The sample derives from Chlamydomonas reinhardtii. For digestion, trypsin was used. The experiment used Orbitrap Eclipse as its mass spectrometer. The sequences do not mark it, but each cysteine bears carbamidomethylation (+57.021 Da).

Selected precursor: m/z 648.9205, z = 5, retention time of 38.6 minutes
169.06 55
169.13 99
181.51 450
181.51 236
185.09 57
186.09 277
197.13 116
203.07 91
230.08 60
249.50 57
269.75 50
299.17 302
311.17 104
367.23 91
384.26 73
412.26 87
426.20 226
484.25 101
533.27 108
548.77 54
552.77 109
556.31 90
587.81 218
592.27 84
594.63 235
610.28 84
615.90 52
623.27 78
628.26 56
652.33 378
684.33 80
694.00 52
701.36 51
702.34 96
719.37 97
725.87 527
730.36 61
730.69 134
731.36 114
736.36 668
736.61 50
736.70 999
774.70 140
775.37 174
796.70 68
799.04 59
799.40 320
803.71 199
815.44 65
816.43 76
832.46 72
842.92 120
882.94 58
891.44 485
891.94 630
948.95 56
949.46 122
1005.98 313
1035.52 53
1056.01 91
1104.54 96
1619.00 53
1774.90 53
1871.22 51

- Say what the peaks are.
  587.81: y_10^2+, 652.33: y_11^2+, 725.87: y_12^2+, 484.25: y_12^3+, 799.40: y_13^2+, 533.27: y_13^3+, 842.92: y_14^2+, 891.44: y_15^2+, 594.63: y_15^3+, 948.95: y_16^2+, 1005.98: y_17^2+, 736.36: y_19^3+, 774.70: y_20^3+, 803.71: y_21^3+, 186.09: b_2, 299.17: b_3, 412.26: b_4, 556.31: b_6, 719.37: b_7, 832.46: b_8, 882.94: y_15-NH3^2+, 169.06: b_2-NH3, 701.36: b_7-H2O, 702.34: b_7-NH3, 384.26: a_4, 169.13: int(PV-CO), 185.09: int(PS), 197.13: int(PV), 203.07: int(SD), 230.08: int(ND), 311.17: int(PVN), 426.20: int(DPVN), 610.28: int(PVNDPS), 736.70: y_19^3+ 13C, 891.94: y_15^2+ 13C, 949.46: y_16^2+ 13C

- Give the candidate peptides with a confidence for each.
  ANLLGSYLSDPVNDPSFFEGCNRPAPFKK (confidence 99%)

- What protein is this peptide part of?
  Dynein axonemal heavy chain 7 (CHLRE_05g244250v5, A0A2K3DSC5), residues 3825 to 3853.

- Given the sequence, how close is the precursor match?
  Theoretical m/z 648.9215; mass error -1.5 ppm.

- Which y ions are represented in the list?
  y10, y11, y12, y13, y14, y15, y16, y17, y19, y20 and y21.